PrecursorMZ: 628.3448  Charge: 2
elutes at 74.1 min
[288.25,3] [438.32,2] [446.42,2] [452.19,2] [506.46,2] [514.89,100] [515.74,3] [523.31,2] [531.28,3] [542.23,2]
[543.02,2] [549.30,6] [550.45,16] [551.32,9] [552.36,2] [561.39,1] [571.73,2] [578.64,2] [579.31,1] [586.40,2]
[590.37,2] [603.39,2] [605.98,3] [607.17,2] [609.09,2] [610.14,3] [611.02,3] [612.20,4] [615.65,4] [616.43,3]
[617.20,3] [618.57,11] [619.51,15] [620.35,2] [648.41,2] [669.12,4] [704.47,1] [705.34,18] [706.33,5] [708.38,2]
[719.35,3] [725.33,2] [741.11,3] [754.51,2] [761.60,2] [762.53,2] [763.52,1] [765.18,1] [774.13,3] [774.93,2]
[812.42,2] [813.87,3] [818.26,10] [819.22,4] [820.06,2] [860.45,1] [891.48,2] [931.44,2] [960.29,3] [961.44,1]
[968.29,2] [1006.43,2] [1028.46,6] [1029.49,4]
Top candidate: VGAPLIC[Propionamide]NELR
Conf.: 90%
Modified residues: propionamide on C7
Calculated monoisotopic mass: 1254.6754 Da
Bond coverage: 7 of 10
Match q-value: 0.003
Assigned peaks:
[288.25,3](y2) [438.32,2](b5) [446.42,2](?) [452.19,2](?) [506.46,2](?) [514.89,100](y8 2+) [515.74,3](?) [523.31,2](a6) [531.28,3](y4) [542.23,2](?)
[543.02,2](?) [549.30,6](?) [550.45,16](y9 2+) [551.32,9](?) [552.36,2](?) [561.39,1](?) [571.73,2](?) [578.64,2](?) [579.31,1](?) [586.40,2](?)
[590.37,2](?) [603.39,2](?) [605.98,3](?) [607.17,2](?) [609.09,2](?) [610.14,3](?) [611.02,3](?) [612.20,4](?) [615.65,4](?) [616.43,3](?)
[617.20,3](?) [618.57,11](?) [619.51,15](prec-H2O 2+) [620.35,2](?) [648.41,2](?) [669.12,4](?) [704.47,1](?) [705.34,18](y5) [706.33,5](y5 M+1) [708.38,2](?)
[719.35,3](?) [725.33,2](?) [741.11,3](?) [754.51,2](?) [761.60,2](?) [762.53,2](?) [763.52,1](?) [765.18,1](?) [774.13,3](?) [774.93,2](?)
[812.42,2](?) [813.87,3](?) [818.26,10](y6) [819.22,4](y6 M+1) [820.06,2](?) [860.45,1](?) [891.48,2](?) [931.44,2](y7) [960.29,3](?) [961.44,1](?)
[968.29,2](?) [1006.43,2](?) [1028.46,6](y8) [1029.49,4](y8 M+1)

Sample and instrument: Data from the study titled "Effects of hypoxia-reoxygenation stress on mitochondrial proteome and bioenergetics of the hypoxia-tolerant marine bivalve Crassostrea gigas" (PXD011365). The sample material stems from Magallana gigas. Conditions of this sample: material: gill mitochondria; extract: phosphoprotein-enriched mitochondrial proteins. Peptides were produced with trypsin as the protease. Fragmentation type: CID. Fragments were measured at unit resolution, so match them within 0.5 m/z.